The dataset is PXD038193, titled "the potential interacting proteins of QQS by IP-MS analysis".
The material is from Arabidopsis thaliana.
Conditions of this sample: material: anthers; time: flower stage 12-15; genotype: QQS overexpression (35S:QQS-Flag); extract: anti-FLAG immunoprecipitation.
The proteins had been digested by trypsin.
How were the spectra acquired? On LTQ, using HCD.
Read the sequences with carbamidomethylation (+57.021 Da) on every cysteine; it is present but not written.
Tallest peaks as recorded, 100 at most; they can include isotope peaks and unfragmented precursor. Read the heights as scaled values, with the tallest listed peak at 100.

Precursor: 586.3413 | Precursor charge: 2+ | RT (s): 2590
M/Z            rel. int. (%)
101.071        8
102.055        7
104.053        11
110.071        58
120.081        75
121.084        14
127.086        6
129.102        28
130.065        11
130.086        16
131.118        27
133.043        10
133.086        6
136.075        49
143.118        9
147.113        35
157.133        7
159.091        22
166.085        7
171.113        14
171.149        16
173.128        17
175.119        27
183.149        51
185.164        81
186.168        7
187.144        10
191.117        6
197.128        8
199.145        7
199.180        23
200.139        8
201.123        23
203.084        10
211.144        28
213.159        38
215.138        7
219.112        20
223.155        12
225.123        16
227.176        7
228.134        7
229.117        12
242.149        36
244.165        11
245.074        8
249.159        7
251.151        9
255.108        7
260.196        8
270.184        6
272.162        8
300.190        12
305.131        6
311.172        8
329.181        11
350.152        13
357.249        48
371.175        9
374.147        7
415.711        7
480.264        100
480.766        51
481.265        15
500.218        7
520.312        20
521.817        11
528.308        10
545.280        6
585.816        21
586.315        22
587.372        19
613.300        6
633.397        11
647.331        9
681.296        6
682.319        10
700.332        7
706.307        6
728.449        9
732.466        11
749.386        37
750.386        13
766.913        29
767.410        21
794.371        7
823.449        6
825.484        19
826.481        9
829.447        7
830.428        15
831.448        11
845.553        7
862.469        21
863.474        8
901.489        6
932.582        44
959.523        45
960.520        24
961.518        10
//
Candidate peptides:
1) IVPLCELSIK (prob. 0.99)
Mods: only the fixed ones | Molecular formula: C53H94N12O15S | Monoisotopic mass: 1170.6682 Da | Error: -0.2 ppm | Explained intensity: 33% | Cleavages seen: 5 of 9 | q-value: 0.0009 | Residues whose order the peaks leave open: I1-V2, C5-S8
Peak labels:
480.264: y8++
185.164: a2
480.766: y8++ isotope
959.523: y8
213.159: b2
749.386: y6
147.113: y1
129.102: y1-H2O
960.520: y8 isotope
862.469: y7
130.086: y1-NH3
481.265: y8++ 2nd isotope
750.386: y6 isotope
961.518: y8 2nd isotope
133.043: immonium C(cam)
371.175: int(PLC)
863.474: y7 isotope
260.196: y2
102.055: immonium E
500.218: int(PLCE)
700.332: int(PLCELS)
186.168: a2 isotope
613.300: int(PLCEL)